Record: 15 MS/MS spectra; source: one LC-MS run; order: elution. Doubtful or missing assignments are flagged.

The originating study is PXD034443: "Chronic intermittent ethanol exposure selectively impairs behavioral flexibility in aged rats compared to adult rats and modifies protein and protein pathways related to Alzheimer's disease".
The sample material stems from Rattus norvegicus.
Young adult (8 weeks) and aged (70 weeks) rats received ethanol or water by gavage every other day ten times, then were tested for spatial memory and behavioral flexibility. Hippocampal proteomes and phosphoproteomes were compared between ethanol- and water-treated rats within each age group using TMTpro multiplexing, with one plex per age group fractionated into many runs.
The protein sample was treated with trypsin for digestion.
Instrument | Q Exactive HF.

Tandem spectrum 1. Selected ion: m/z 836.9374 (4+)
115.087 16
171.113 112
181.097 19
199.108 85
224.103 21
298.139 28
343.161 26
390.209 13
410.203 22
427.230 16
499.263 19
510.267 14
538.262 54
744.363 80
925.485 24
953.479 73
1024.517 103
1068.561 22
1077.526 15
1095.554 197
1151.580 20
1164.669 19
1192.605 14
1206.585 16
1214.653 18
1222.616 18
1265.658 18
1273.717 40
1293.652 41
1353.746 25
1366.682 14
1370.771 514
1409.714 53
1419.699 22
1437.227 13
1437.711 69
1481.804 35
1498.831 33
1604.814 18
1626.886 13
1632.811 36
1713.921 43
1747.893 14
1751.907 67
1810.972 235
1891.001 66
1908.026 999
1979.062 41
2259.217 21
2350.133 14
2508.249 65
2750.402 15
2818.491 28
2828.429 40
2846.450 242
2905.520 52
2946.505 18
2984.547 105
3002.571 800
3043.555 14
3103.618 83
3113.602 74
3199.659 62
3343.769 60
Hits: {"GSPTPSGTRPTAGQAAPPSQQPPK[TMTpro]PQEQSR": 0.90}
Chemical formula: C135[13C]7H231N43[15N]2O48
Backbone bonds with an ion: 14 of 29
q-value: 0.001
Protein match: Protein piccolo (Pclo, Q9JKS6)
Protein's organism: Rattus norvegicus
Precursor neutral mass: 3343.720 Da
Order not fixed by the main ion series: G1-P3, G7-A15, P23-K24, P25-E27, Q28-R30
Explained peaks: y3 390.209, y6 744.363, y8 1273.717, y9 1370.771, y10 1498.831, y11 1626.886, y12 1713.921, y13 1810.972, y14 1908.026, y15 1979.062, y24 2818.491, y25 2905.520, y26 3002.571, y27 3103.618, b4 343.161, b15 1366.682, b16 1437.711, y9-17 1353.746, y10-17 1481.804, y14-17 1891.001, y26-18 2984.547, b3-18 224.103, b16-18 1419.699, a16 1409.714, int. PT-28 171.113, int. PT-18 181.097, int. PT 199.108, int. PPSQ 410.203, int. PSGTR 499.263, int. PPSQQ 538.262

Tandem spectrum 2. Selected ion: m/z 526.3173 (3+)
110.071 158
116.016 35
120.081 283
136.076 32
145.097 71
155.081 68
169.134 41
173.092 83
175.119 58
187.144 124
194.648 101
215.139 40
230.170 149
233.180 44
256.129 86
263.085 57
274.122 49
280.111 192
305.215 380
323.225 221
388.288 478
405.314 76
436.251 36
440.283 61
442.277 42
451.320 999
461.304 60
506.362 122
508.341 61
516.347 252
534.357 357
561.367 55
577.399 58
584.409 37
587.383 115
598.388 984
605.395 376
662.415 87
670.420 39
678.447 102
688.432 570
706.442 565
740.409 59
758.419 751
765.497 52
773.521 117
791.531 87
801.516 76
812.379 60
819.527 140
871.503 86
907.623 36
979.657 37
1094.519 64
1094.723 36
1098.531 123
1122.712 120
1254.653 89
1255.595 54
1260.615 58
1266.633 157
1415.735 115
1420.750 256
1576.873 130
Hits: {"K[TMTpro]TATLC[Carbamidomethyl]FK[TMTpro]": 0.95}
Chemical formula: C59[13C]14H123N13[15N]4O18S
Backbone bonds with an ion: 6 of 7
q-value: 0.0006
Protein match: A-kinase anchor protein 5 (Akap5, P24587)
Protein's organism: Rattus norvegicus
Precursor neutral mass: 1575.930 Da
Order not fixed by the main ion series: K1-T2
Explained peaks: y1 451.320, y2 598.388, y3 758.419, y4 871.503, y4^2 436.251, b2 534.357, b3 605.395, b4 706.442, b5 819.527, y3-18 740.409, b2-18 516.347, b3-18 587.383, b4-18 688.432, b5-18 801.516, a1 405.314, a2 506.362, a3 577.399, a4 678.447, a5 791.531, int. TA-28 145.097, int. TA-18 155.081, int. TA 173.092, int. TL-28 187.144, int. TL 215.139, int. LC[Carbamidomethyl] 274.122, immonium F 120.081, intact tag 305.215

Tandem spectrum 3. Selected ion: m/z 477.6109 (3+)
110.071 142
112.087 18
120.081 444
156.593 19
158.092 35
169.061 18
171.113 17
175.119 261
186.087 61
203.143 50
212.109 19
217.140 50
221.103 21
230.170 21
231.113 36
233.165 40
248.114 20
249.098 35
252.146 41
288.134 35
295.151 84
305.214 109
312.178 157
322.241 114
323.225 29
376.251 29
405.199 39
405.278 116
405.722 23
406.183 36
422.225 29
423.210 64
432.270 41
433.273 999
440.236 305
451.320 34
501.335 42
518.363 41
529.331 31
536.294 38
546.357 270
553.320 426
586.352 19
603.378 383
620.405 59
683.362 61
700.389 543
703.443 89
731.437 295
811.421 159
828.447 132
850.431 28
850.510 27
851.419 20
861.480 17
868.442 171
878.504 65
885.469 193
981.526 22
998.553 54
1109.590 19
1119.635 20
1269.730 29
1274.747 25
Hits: {"[TMTpro]-QLGQFLQHR": 0.99}
Chemical formula: C58[13C]7H104N18[15N]2O16
Backbone bonds with an ion: 8 of 8
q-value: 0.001
Precursor neutral mass: 1429.811 Da
Order not fixed by the main ion series: none
Explained peaks: y1 175.119, y2 312.178, y2^2 156.593, y3 440.236, y4 553.320, y5 700.389, y6 828.447, y7 885.469, y8 998.553, b1 433.273, b2 546.357, b3 603.378, b4 731.437, b5 878.504, y1-17 158.092, y2-17 295.151, y3-18 422.225, y3-17 423.210, y3-17^2 212.109, y4-17 536.294, y5-17 683.362, y6-17 811.421, y7-17 868.442, y8-17 981.526, b2-17 529.331, b3-17 586.352, b5-17 861.480, a1 405.278, a2 518.363, a4 703.443, a5 850.510, int. LG 171.113, int. GQ 186.087, immonium H 110.071, immonium R-17 112.087, immonium F 120.081, intact tag 305.214

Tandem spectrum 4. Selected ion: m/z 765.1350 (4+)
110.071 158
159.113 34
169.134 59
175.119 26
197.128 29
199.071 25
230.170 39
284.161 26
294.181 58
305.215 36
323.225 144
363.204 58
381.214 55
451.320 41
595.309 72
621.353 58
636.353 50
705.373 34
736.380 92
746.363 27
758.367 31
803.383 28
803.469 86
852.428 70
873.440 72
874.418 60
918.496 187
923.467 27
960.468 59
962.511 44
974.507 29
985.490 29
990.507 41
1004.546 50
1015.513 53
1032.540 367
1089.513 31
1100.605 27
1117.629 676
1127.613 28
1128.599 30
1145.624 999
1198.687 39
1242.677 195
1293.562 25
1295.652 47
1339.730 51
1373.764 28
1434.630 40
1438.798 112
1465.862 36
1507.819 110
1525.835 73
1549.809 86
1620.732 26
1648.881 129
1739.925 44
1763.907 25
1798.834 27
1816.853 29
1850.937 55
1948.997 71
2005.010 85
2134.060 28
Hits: {"[TMTpro]-TTESEAEGPSDVPRPGPAVAGPLNSC[Carbamidomethyl]R at M+2": 0.90}
Chemical formula: C121[13C]7H208N36[15N]2O46S
Backbone bonds with an ion: 8 of 26
Protein match: F-box protein 41 (Fbxo41, A0A0G2K9A9)
Protein's organism: Rattus norvegicus
Precursor neutral mass: 3056.511 Da (M+2 peak)
Order not fixed by the main ion series: T1-E3, S4-E5, E7-R14, P15-V19, P22-C26
Explained peaks: y1 175.119, y6 746.363, y7 803.383, y8 874.418, y13 1295.652, b3 636.353, b5 852.428, b6 923.467, y17-17^2 873.440, b4-18 705.373, intact tag 305.215

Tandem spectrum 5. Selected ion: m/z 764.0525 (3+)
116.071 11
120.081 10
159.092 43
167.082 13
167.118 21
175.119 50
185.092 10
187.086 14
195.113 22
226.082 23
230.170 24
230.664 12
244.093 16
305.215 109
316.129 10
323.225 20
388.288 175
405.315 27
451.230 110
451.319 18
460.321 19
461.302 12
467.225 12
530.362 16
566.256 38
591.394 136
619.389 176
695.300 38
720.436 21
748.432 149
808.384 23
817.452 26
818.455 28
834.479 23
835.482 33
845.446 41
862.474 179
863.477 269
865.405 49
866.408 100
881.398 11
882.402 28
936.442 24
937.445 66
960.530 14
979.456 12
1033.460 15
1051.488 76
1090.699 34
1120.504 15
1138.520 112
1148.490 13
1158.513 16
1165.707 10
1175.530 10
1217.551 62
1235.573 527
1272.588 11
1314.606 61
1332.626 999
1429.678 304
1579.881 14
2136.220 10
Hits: {"K[TMTpro]WENPPPSNAGLEDFER": 0.90, "[TMTpro]-KWENPPPSNAGLEDFER": 0.10}
Chemical formula: C96[13C]7H153N25[15N]2O32
Backbone bonds with an ion: 10 of 16
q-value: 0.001
Protein match: cAMP-dependent protein kinase catalytic subunit beta (Prkacb, P68182)
Protein's organism: Rattus norvegicus
Precursor neutral mass: 2289.136 Da
Order not fixed by the main ion series: K1-W2, P5-N9, F15-E16
Explained peaks under the best match: y1 175.119, y3 451.230, y4 566.256, y5 695.300, y6 808.384, y7 865.405, y8 936.442, b2 619.389, b3 748.432, b4 862.474, y9-17 1033.460, y11-17 1217.551, y12-17 1314.606, b4-17 845.446, a1 405.315, a2 591.394, a3 720.436, a4 834.479, int. PPSNA 467.225, immonium F 120.081, immonium W 159.092, intact tag 305.215

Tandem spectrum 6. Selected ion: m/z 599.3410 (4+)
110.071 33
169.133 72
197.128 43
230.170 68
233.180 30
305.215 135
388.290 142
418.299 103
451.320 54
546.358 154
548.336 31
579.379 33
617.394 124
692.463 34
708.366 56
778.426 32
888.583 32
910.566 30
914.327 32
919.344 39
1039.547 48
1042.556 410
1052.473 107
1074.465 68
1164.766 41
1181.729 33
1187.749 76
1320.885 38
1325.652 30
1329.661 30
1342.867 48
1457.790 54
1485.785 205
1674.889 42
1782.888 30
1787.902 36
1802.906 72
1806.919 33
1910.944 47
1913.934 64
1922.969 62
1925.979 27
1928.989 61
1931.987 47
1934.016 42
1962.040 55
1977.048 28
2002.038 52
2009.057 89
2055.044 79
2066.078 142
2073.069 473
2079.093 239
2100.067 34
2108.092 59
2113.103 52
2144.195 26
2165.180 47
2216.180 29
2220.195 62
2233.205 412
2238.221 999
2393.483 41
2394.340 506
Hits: {"[TMTpro]-LQAC[Carbamidomethyl]C[Carbamidomethyl]DK[TMTpro]PVLQK[TMTpro] with a sodium ion in place of a proton (+21.982 Da); the site is not settled": 0.40}
Precursor neutral mass: 2393.335 Da
Explained peaks: y1 451.320, y2 579.379, y3 692.463, y5 888.583, y6 1320.885, y11 1977.048, b1 418.299, b2 546.358, b3 617.394, b6 1074.465, p 2394.340, intact tag 305.215

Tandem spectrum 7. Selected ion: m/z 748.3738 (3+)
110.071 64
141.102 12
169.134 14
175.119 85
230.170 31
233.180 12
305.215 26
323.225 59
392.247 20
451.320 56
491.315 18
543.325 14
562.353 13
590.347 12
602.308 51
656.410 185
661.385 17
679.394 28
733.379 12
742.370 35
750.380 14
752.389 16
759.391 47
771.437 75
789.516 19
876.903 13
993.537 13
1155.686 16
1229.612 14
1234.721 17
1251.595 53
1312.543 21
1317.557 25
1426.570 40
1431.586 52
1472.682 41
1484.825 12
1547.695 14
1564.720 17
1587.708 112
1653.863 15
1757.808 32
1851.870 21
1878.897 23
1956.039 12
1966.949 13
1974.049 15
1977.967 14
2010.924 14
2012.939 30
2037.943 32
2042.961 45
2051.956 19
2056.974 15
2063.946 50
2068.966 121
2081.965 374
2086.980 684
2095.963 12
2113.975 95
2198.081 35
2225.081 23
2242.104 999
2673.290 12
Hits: {"[TMTpro]-SVSTPSEAGSQDDLGPLTR with a sodium ion in place of a proton (+21.982 Da); the site is not settled": 0.90}
Precursor neutral mass: 2242.100 Da
Explained peaks: y1 175.119, y5 543.325, y6 656.410, y7 771.437, y15 1564.720, y17^2 876.903, y18 1851.870, b1 392.247, b2 491.315, b4 679.394, b12 1472.682, b13 1587.708, b15 1757.808, y15-17 1547.695, b4-18 661.385, b18-17 2051.956, p-18^3 742.370, intact tag 305.215

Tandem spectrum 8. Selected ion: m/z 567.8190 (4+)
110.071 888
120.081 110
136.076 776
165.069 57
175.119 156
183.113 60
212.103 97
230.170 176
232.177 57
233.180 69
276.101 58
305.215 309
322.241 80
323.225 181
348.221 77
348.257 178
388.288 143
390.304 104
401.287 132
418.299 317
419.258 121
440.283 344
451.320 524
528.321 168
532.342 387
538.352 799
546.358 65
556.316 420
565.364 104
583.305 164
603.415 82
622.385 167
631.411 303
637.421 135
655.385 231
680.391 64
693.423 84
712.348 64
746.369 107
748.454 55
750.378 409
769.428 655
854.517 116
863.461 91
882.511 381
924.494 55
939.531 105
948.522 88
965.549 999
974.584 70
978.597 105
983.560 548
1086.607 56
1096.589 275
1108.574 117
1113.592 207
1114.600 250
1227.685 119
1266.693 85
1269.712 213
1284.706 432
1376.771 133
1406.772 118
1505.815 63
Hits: {"[TMTpro]-GGHVNLTMLGAM[Oxidation]QVSK[TMTpro] at M+1": 0.60, "[TMTpro]-GGHVNLTM[Oxidation]LGAMQVSK[TMTpro] at M+1": 0.20, "[TMTpro]-GGHVNLTMLGAM[Oxidation]Q[Deamidated]VSK[TMTpro]": 0.15}
Protein match: Succinyl-CoA:3-ketoacid coenzyme A transferase 1, mitochondrial (Oxct1, B2GV06)
Protein's organism: Rattus norvegicus
Precursor neutral mass: 2267.247 Da (M+1 peak)
Explained peaks under the best match: y1 451.320, y2 538.352, y3 637.421, b2 419.258, b3 556.316, b4 655.385, b5 769.428, b6 882.511, b7 983.560, b8 1114.600, b9 1227.685, b10 1284.706, y4-17 748.454, b7-18 965.549, b8-18 1096.589, b10-18 1266.693, a3 528.321, a6 854.517, a8 1086.607, int. M[Oxidation]Q 276.101, immonium H 110.071, intact tag 305.215

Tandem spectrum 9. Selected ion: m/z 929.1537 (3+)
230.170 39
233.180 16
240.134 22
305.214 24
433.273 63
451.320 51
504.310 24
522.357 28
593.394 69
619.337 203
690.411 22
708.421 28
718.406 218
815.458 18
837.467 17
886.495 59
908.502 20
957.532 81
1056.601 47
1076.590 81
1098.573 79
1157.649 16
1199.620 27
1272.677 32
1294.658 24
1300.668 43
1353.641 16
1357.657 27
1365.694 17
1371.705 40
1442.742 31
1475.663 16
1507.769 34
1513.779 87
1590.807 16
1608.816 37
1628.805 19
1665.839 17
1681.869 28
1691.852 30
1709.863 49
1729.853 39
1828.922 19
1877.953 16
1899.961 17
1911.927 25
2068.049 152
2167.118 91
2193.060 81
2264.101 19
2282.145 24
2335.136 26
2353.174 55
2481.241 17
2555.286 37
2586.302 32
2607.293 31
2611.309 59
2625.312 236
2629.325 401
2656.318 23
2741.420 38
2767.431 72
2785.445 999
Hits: no confident match
Precursor neutral mass: 2784.439 Da

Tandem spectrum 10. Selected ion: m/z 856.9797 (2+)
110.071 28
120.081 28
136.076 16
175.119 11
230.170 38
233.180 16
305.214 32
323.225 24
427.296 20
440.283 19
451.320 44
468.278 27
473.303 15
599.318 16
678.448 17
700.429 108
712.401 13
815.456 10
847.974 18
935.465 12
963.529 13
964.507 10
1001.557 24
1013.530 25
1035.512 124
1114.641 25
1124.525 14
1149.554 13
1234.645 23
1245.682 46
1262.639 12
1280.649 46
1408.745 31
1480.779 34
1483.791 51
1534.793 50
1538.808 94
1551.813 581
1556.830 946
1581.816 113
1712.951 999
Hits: {"[TMTpro]-YMLSVDNLK[TMTpro], carrying a sodium ion in place of a proton (+21.982 Da) at an undetermined site": 0.40}
Precursor neutral mass: 1711.945 Da
Explained peaks: y1 451.320, y3 678.448, y4 815.456, y6 1001.557, y7 1114.641, y8 1245.682, b1 468.278, b2 599.318, b3 712.401, b6 1035.512, b7 1149.554, b8 1262.639, a1 440.283, a8 1234.645, p-18^2 847.974, p 1712.951, immonium Y 136.076, intact tag 305.214

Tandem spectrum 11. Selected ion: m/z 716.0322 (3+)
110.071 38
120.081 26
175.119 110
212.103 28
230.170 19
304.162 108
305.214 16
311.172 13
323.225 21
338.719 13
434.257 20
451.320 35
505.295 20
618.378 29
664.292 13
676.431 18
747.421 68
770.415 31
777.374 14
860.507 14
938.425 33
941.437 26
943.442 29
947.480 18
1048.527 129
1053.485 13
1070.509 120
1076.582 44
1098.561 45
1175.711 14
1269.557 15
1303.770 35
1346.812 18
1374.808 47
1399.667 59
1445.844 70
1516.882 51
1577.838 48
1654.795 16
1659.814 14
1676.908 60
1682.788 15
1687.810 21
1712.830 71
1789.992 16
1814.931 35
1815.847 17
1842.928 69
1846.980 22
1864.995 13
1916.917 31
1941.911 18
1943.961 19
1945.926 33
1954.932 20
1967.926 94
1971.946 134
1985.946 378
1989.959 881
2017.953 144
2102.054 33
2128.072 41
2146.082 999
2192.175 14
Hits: {"[TMTpro]-EALELTDTGLLSGSEER with a sodium ion in place of a proton (+21.982 Da); the site is not settled": 0.90}
Precursor neutral mass: 2145.075 Da
Explained peaks: y1 175.119, y2 304.162, y6 664.292, y7 777.374, y9 947.480, y10 1048.527, y13 1399.667, y16 1712.830, b1 434.257, b2 505.295, b3 618.378, b4 747.421, b5 860.507, b7 1098.561, b15 1842.928, y12-17 1269.557, a15 1814.931, p 2146.082, intact tag 305.214

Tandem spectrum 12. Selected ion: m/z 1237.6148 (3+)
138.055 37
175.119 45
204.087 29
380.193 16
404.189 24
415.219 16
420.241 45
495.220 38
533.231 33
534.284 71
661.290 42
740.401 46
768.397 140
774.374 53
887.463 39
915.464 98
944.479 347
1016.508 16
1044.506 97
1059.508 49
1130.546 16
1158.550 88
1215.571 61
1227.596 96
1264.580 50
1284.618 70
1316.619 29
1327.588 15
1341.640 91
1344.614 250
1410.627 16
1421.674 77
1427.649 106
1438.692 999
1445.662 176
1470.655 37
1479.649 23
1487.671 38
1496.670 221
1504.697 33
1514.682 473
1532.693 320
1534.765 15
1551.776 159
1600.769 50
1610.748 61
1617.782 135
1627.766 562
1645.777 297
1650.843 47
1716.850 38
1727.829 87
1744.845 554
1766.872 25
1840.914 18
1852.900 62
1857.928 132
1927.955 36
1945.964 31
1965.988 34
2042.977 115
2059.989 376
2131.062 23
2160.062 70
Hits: {"[TMTpro]-DNPHFENGETSIVISDVLPGGPADGLLQENDR at M+1": 0.99}
Chemical formula: C153[13C]7H250N42[15N]2O57
Backbone bonds with an ion: 28 of 31
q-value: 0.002
Precursor neutral mass: 3709.823 Da (M+1 peak)
Order not fixed by the main ion series: P3-H4, S15-D16, N30-D31
Explained peaks: y1 175.119, y3 404.189, y4 533.231, y5 661.290, y6 774.374, y7 887.463, y8 944.479, y9 1059.508, y10 1130.546, y11 1227.596, y12 1284.618, y13 1341.640, y14 1438.692, y15 1551.776, y16 1650.843, y18 1852.900, y19 1965.988, b1 420.241, b2 534.284, b4 768.397, b5 915.464, b6 1044.506, b7 1158.550, b8 1215.571, b9 1344.614, b10 1445.662, b11 1532.693, b12 1645.777, b13 1744.845, b14 1857.928, b16 2059.989, y14-17 1421.674, b9-17 1327.588, b10-18 1427.649, b11-18 1514.682, b12-18 1627.766, b13-17 1727.829, b14-17 1840.914, b16-17 2042.977, a4 740.401, a6 1016.508, a9 1316.619, a11 1504.697, a12 1617.782, a13 1716.850, int. PGGPA 380.193, int. VISD 415.219, int. PGGPAD 495.220

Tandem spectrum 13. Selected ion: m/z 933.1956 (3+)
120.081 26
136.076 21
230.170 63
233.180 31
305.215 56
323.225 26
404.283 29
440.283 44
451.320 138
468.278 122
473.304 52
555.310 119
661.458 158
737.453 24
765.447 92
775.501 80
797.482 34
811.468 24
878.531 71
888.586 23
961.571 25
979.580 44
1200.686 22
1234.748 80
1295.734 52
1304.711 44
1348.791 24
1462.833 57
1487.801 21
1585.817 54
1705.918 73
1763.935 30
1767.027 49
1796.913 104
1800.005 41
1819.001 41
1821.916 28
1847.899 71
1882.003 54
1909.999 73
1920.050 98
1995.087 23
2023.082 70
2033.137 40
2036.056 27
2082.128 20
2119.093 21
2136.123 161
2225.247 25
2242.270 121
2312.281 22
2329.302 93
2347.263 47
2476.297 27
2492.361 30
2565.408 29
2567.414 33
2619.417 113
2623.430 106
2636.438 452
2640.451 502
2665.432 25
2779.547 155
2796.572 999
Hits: not identified
Precursor neutral mass: 2796.565 Da

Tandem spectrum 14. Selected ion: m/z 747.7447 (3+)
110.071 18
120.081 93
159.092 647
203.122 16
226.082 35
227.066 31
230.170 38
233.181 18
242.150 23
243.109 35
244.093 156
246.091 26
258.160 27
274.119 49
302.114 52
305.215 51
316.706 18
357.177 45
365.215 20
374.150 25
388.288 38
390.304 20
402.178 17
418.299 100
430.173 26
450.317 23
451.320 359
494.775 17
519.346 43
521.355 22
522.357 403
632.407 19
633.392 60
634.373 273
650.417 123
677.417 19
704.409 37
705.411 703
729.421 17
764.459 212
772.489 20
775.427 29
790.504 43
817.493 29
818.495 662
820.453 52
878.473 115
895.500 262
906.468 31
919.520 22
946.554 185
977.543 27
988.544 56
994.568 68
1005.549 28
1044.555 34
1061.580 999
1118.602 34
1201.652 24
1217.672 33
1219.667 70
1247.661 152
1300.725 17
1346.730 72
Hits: {"[TMTpro]-ITDAIQDWVMNQAK[TMTpro]": 0.99}
Chemical formula: C87[13C]14H163N21[15N]4O29S
Backbone bonds with an ion: 13 of 13
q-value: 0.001
Protein match: CTP synthase 2 (Ctps2, Q5U2N0)
Protein's organism: Rattus norvegicus
Precursor neutral mass: 2240.212 Da
Order not fixed by the main ion series: none
Explained peaks: y1 451.320, y2 522.357, y3 650.417, y4 764.459, y5 895.500, y6 994.568, b1 418.299, b2 519.346, b3 634.373, b4 705.411, b5 818.495, b6 946.554, b7 1061.580, b8 1247.661, b9 1346.730, y3-18 632.407, y3-17 633.392, y5-17 878.473, y6-17 977.543, b7-17 1044.555, a1 390.304, a4 677.417, a5 790.504, a8 1219.667, int. IQ 242.150, int. NQ 243.109, int. QD 244.093, int. MN 246.091, int. DW-28 274.119, int. DW 302.114, int. IQD 357.177, int. MNQ 374.150, int. QDW 430.173, immonium W 159.092, intact tag 305.215

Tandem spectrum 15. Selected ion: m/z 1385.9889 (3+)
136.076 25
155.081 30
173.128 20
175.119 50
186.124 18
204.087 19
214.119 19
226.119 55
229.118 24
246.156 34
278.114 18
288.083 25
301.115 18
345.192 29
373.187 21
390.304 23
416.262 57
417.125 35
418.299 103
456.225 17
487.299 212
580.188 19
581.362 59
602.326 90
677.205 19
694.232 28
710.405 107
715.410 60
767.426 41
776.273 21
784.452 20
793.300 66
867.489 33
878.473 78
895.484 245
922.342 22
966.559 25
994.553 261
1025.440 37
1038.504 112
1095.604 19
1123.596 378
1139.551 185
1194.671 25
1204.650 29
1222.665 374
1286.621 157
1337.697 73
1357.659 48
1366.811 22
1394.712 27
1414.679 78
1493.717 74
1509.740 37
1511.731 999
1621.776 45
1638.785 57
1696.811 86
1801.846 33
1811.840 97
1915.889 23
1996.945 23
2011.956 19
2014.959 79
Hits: {"[TMTpro]-IYEGQVEVN[Deamidated]GDEYNVESIDGQPGAFTC[Carbamidomethyl]YLDAGLAR at M+1": 0.90}
Chemical formula: C175[13C]7H273N43[15N]2O64S
Backbone bonds with an ion: 31 of 34
Precursor neutral mass: 4154.945 Da (M+1 peak)
Order not fixed by the main ion series: S17-I18, G20-Q21, G32-L33
Explained peaks: y1 175.119, y2 246.156, y4 416.262, y5 487.299, y6 602.326, y7 715.410, y8 878.473, y9 1038.504, y10 1139.551, y11 1286.621, y12 1357.659, y13 1414.679, y14 1511.731, y16 1696.811, y17 1811.840, y19 2011.956, b1 418.299, b2 581.362, b3 710.405, b4 767.426, b5 895.484, b6 994.553, b7 1123.596, b8 1222.665, b9 1337.697, b10 1394.712, b11 1509.740, b12 1638.785, b13 1801.846, b14 1915.889, b15 2014.959, y14-18 1493.717, b8-18 1204.650, b15-18 1996.945, a1 390.304, a5 867.489, a6 966.559, a7 1095.604, a8 1194.671, int. PG 155.081, int. NV-28 186.124, int. NV 214.119, int. QP 226.119, int. VE 229.118, int. YN 278.114, int. N[Deamidated]GD 288.083, int. DGQ 301.115, int. PGAF 373.187, int. N[Deamidated]GDE 417.125, immonium Y 136.076